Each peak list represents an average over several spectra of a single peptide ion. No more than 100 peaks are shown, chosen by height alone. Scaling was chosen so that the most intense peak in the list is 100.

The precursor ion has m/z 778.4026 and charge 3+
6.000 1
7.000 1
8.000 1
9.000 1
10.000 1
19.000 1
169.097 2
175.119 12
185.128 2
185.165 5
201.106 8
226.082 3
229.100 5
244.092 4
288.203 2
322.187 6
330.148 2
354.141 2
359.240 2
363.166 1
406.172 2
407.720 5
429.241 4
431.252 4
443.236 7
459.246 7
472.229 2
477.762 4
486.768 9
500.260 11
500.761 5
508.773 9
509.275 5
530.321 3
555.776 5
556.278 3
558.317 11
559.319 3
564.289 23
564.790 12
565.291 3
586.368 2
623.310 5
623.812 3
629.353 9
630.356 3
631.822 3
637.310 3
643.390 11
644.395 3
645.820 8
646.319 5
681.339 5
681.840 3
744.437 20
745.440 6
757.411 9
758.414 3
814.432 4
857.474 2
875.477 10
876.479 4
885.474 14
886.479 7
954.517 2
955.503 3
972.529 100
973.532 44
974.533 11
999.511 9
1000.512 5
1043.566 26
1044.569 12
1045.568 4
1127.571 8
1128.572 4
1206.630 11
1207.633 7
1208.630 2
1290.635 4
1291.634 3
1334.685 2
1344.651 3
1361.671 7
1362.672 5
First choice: LAHHVAQGANQYAPMTGVQALR 0.99
Formula: C101H161N33O29S
Theoretical neutral mass: 2332.1859 Da
Explained intensity: 93%
Protein match: Methionine aminotransferase (ybdL, P77806)
Organism: Escherichia coli
Peak annotations: y1 at 175.12; y2 at 288.20; y3 at 359.24; y5 at 586.37; y6 at 643.39; y7 at 744.44; y8 at 875.48; y9 at 972.53; y9²⁺ at 486.77; y10 at 1043.57; y11 at 1206.63; y12 at 1334.69; b2 at 185.13; b3 at 322.19; b4 at 459.25; b5 at 558.32; b6 at 629.35; b7 at 757.41; b8 at 814.43; b8²⁺ at 407.72; b9 at 885.47; b9²⁺ at 443.24; b10 at 999.51; b10²⁺ at 500.26; b11 at 1127.57; b11²⁺ at 564.29; b12 at 1290.64; b12²⁺ at 645.82; b13 at 1361.67; b13²⁺ at 681.34; y8-H2O at 857.47; y8-H2O²⁺ at 429.24; y9-H2O at 954.52; y9-NH3 at 955.50; y9-H2O²⁺ at 477.76; b11-NH3²⁺ at 555.78; b12-NH3²⁺ at 637.31; b13-NH3 at 1344.65; a4 at 431.25; a5 at 530.32; internal-AP at 169.10; internal-PM-CO at 201.11; internal-PM at 229.10; internal-PMT at 330.15; internal-QYA at 363.17; internal-NQY at 406.17; b10²⁺ isotope at 500.76; b11-NH3²⁺ isotope at 556.28; b5 isotope at 559.32; b11²⁺ isotope at 564.79; b11²⁺ 2nd isotope at 565.29; b6 isotope at 630.36; y6 isotope at 644.40; b12²⁺ isotope at 646.32; b13²⁺ isotope at 681.84; y7 isotope at 745.44; b7 isotope at 758.41; y8 isotope at 876.48; b9 isotope at 886.48; y9 isotope at 973.53; y9 2nd isotope at 974.53; b10 isotope at 1000.51; y10 isotope at 1044.57; y10 2nd isotope at 1045.57; b11 isotope at 1128.57; y11 isotope at 1207.63; y11 2nd isotope at 1208.63; b12 isotope at 1291.63; b13 isotope at 1362.67

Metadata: The sample comes from Escherichia coli. Precursor fragmentation: HCD.